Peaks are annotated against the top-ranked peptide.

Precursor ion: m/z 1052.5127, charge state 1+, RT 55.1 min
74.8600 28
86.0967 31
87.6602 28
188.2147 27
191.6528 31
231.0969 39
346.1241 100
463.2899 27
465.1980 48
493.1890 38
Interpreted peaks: b2 231.0969, b3 346.1241, b4 493.1890, a4 465.1980, imm. L/I 86.0967
Putative IDs:
* TEDFIVESL (prob. 90%)
Taxon: Homo sapiens
Observed mass: 1051.505 Da
Residues the ladder does not order: T1-E2, I5-L9

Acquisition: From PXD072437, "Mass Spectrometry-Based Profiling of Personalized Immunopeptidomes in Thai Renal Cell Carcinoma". The analysed material came from Homo sapiens. The sample: material: kidney tumour tissue; clinical group: renal cell carcinoma; extract: HLA class I immunopeptides (W6/32 immunoprecipitation); fraction: 7. Was there a digestion step? No, the peptides were measured without protease treatment. Acquisition was done on Q Exactive HF.